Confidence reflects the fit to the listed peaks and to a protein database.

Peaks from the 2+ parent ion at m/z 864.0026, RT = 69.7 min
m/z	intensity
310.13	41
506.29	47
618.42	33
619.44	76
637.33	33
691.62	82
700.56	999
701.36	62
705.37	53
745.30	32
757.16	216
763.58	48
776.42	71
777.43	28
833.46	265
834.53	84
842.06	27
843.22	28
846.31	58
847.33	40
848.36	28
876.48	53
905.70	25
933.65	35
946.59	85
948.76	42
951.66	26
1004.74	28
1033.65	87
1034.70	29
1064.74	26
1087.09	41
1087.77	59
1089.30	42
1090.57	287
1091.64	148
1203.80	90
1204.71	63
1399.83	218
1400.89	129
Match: ITIPVIGSLGASAELASK
ID confidence: 0.99
Modifications: none
Chemical formula: C77H135N19O25
Theoretical neutral mass: 1725.9877 Da
Precursor mass error: +1.7 ppm
Cleavages seen: 10 of 17
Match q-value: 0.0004
Precursor neutral mass: 1725.991 Da
Interpreted peaks:
| m/z | ion |
|---|---|
| 310.13 | b3-H2O |
| 506.29 | b5-H2O |
| 618.42 | y6 |
| 619.44 | b6-H2O |
| 637.33 | b6 |
| 691.62 | y15-H2O++ |
| 700.56 | y15++ |
| 705.37 | y7 |
| 757.16 | y16++ |
| 763.58 | b8-H2O |
| 776.42 | y8 |
| 777.43 | y8 M+1 |
| 833.46 | y9 |
| 834.53 | y9 M+1 |
| 876.48 | b9-H2O |
| 933.65 | b10-H2O |
| 946.59 | y10 |
| 951.66 | b10 |
| 1004.74 | b11-H2O |
| 1033.65 | y11 |
| 1034.70 | y11 M+1 |
| 1090.57 | y12 |
| 1203.80 | y13 |
| 1204.71 | y13 M+1 |
| 1399.83 | y15 |
| 1400.89 | y15 M+1 |

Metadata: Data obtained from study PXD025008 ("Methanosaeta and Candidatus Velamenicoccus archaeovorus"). Digestion was done with trypsin. Fragmentation: CID; instrument: LTQ Orbitrap Velos. Expect fragment mass errors of up to 0.5 m/z.